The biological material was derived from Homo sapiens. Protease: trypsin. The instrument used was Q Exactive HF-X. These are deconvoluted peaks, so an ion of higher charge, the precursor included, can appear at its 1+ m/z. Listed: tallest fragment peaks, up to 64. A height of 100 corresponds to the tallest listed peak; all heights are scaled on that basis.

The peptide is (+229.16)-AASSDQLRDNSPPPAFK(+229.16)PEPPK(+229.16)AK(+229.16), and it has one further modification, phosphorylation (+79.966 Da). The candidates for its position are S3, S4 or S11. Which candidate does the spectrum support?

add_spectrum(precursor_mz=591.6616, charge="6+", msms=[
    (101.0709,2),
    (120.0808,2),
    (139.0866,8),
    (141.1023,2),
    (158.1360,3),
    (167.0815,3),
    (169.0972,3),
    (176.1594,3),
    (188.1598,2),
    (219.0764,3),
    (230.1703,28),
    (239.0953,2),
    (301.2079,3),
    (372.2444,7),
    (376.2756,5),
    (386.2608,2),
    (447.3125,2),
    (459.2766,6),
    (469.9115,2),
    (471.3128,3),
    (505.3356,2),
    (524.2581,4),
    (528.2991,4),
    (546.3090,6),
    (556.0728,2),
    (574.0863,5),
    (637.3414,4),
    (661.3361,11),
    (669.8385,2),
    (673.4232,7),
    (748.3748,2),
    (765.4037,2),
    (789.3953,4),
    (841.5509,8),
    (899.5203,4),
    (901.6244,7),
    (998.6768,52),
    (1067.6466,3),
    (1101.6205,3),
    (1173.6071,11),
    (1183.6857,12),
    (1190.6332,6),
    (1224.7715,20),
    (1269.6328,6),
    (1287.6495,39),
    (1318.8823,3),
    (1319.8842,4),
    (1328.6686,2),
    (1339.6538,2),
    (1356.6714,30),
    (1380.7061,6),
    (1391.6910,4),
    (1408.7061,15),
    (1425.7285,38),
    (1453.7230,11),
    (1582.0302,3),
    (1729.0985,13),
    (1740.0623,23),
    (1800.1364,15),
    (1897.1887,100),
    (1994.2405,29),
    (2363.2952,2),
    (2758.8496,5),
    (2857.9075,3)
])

The modified residue is S11: (+229.16)-AASSDQLRDNS(+79.97)PPPAFK(+229.16)PEPPK(+229.16)AK(+229.16). Judged by b5 at 661.3361, b9 at 1173.6071 and b10 at 1287.6495, the fit is to S11 and not to S4. It is S11, and not S3, that fits b5 at 661.3361, b9 at 1173.6071 and b10 at 1287.6495.

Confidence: 99%
Interpreted peaks:
  101.0709 Imm-Q
  120.0808 Imm-F
  141.1023 internal PA-CO
  169.0972 internal PA
  230.1703 tag ion
  301.2079 b1
  372.2444 b2
  376.2756 y1
  447.3125 y2
  459.2766 b3
  505.3356 internal FK(+229.16)
  528.2991 b4-H2O
  546.3090 b4
  661.3361 b5
  673.4232 internal PAFK(+229.16)
  789.3953 b6
  899.5203 internal PAFK(+229.16)PE
  901.6244 y4
  998.6768 y5
  1173.6071 b9
  1224.7715 y7
  1269.6328 b10-H2O
  1287.6495 b10
  1356.6714 b11-H3PO4
  1453.7230 b12-H3PO4
  1582.0302 y8
  1729.0985 y9
  1800.1364 y10
  1897.1887 y11
  1994.2405 y12